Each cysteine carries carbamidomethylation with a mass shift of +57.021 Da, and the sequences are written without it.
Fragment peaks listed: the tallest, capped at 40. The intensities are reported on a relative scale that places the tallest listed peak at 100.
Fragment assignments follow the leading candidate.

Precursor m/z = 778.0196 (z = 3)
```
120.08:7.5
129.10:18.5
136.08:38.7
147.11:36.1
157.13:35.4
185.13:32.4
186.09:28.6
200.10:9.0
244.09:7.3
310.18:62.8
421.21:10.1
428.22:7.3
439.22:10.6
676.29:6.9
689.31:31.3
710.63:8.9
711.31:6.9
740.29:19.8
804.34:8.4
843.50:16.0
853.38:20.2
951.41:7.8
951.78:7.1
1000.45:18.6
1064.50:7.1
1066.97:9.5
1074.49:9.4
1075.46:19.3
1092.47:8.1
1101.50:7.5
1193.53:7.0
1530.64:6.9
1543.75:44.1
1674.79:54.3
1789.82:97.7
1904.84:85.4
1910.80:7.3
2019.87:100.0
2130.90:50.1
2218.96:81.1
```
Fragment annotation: 147.11 = y1 | 310.18 = y2 | 439.22 = y3 | 689.31 = y5 | 804.34 = y6 | 951.41 = y7 | 1064.50 = y8 | 1193.53 = y9 | 1543.75 = y12 | 1674.79 = y13 | 1789.82 = y14 | 1904.84 = y15 | 2019.87 = y16 | 2218.96 = y18 | 185.13 = b2 | 428.22 = b4 | 129.10 = y1-H2O | 421.21 = y3-H2O | 2130.90 = y17-NH3 | 157.13 = a2 | 200.10 = int(AQ) | 244.09 = int(QD) | 120.08 = immonium F | 136.08 = immonium Y
Interpretation: IAQDN[Deamidated]DMPRPEIFDSYEYK (0.90)
PTMs: deamidation on N5
Precursor mass error: +0.2 ppm
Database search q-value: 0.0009
Protein's organism: Trichoplusia ni
Observed mass: 2331.037 Da

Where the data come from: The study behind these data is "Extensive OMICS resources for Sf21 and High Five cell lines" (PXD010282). Species listed for the study: Spodoptera frugiperda and Trichoplusia ni. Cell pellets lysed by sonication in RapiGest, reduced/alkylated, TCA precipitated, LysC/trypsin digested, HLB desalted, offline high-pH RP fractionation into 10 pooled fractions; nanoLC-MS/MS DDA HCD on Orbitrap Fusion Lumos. The sample: strain: High Five; material: cells; extract: tryptic peptides, high pH reversed-phase prefractionated; method: MaxQuant Andromeda peak list, HCD FTMS. Protease: trypsin. These are deconvoluted peaks, so an ion of higher charge, the precursor included, can appear at its 1+ m/z.